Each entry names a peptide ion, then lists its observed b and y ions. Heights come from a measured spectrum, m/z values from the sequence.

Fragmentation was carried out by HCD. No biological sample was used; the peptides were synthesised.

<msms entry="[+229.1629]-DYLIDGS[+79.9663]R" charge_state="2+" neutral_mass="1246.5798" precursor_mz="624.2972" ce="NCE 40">
<peak_mz>621.345 345.197 849.456 508.260 175.119 734.429 906.477</peak_mz>
<rel_int>999 919 899 829 450 340 50</rel_int>
<label>"b_3" "b_1" "b_5" "b_2" "y_1" "b_4" "b_6"</label>
</msms>

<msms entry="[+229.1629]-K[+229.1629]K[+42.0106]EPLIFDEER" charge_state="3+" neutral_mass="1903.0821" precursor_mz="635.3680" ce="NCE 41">
<peak_mz>175.119 304.162 443.792 433.204 548.860 492.318 379.270 1018.520 695.299 294.218 605.402 808.384 587.428 548.231 736.450 886.576 921.468 1317.668 757.534 1147.563 865.492 1096.713 678.936 800.971 983.629</peak_mz>
<rel_int>999 859 759 699 509 500 330 220 140 130 130 110 90 80 70 40 40 40 30 30 20 20 10 10 10</rel_int>
<label>"y_1" "y_2" "b_3^2" "y_3" "b_5^2" "b_4^2" "b_2^2" "y_8" "y_5" "b_1^2" "b_6^2" "y_6" "b_1" "y_4" "b_8^2" "b_3" "y_7" "y_10" "b_2" "y_9" "b_10^2" "b_5" "b_7^2" "b_9^2" "b_4"</label>
</msms>

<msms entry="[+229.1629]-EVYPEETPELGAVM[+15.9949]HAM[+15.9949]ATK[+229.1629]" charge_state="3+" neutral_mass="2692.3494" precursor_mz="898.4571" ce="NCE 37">
<peak_mz>621.345 1077.530 458.281 359.213 376.276 976.482 548.361 847.440 477.323 766.433 695.396 1303.625 452.250 903.492 1050.527 1416.710 1473.731 1544.768 1643.837 525.767 718.397 859.444</peak_mz>
<rel_int>999 654 563 527 527 418 345 291 272 200 145 145 127 109 54 54 54 54 54 36 36 18</rel_int>
<label>"b_3" "b_7" "b_2" "b_1" "y_1" "b_6" "y_3" "b_5" "y_2" "y_5" "y_4" "b_9" "y_6^2" "y_6" "y_7" "b_10" "b_11" "b_12" "b_13" "y_7^2" "b_4" "y_14^2"</label>
</msms>

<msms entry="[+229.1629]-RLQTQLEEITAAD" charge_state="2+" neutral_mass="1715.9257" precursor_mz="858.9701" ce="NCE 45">
<peak_mz>549.827 614.348 485.306 1098.647 856.520 1227.689 205.082 386.271 134.045 728.462 969.604 499.355 627.414 670.890 276.119</peak_mz>
<rel_int>999 639 380 230 220 190 180 160 120 90 80 60 50 30 10</rel_int>
<label>"b_7^2" "b_8^2" "b_6^2" "b_7" "b_5" "b_8" "y_2" "b_1" "y_1" "b_4" "b_6" "b_2" "b_3" "b_9^2" "y_3"</label>
</msms>

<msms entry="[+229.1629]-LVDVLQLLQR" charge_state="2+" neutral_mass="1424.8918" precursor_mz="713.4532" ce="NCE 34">
<peak_mz>557.350 343.254 175.119 869.557 442.323 1083.652 656.418 897.561 769.502 984.584 770.488 657.404 1010.645 1123.729 303.178 416.262 529.346 1251.787</peak_mz>
<rel_int>999 839 579 529 370 340 330 290 230 220 190 160 160 100 90 90 80 80</rel_int>
<label>"b_3" "b_1" "y_1" "y_7" "b_2" "y_9" "b_4" "b_6" "b_5" "y_8" "y_6" "y_5" "b_7" "b_8" "y_2" "y_3" "y_4" "b_9"</label>
</msms>

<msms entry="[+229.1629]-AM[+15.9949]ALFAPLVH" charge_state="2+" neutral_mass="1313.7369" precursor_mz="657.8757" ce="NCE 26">
<peak_mz>156.077 850.469 255.145 465.282 1060.606 779.432 1159.675 632.364 301.207 519.280 536.319 947.522</peak_mz>
<rel_int>999 345 222 173 111 99 99 62 25 25 25 12</rel_int>
<label>"y_1" "b_6" "y_2" "y_4" "b_8" "b_5" "b_9" "b_4" "b_1" "b_3" "y_5" "b_7"</label>
</msms>

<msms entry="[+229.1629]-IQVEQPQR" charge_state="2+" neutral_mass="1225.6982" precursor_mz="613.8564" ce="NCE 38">
<peak_mz>175.119 343.254 699.424 471.313 528.289 827.482 570.381 400.230 884.458 756.400 657.331 1052.594 303.178 924.535</peak_mz>
<rel_int>999 859 689 639 579 579 440 400 400 160 150 130 40 20</rel_int>
<label>"y_1" "b_1" "b_4" "b_2" "y_4" "b_5" "b_3" "y_3" "y_7" "y_6" "y_5" "b_7" "y_2" "b_6"</label>
</msms>

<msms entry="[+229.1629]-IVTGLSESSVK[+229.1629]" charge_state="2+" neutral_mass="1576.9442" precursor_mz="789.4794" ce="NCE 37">
<peak_mz>343.254 376.276 442.323 1136.636 1235.704 865.483 649.408 600.392 1035.588 543.370 713.476 475.344 562.376 800.508 1103.615 929.551 1016.583 778.451 978.567 1202.683</peak_mz>
<rel_int>999 779 569 380 370 340 330 290 290 270 250 180 180 140 130 120 120 100 80 60</rel_int>
<label>"b_1" "y_1" "b_2" "y_9" "y_10" "y_6" "y_4" "b_4" "y_8" "b_3" "b_5" "y_2" "y_3" "b_6" "b_9" "b_7" "b_8" "y_5" "y_7" "b_10"</label>
</msms>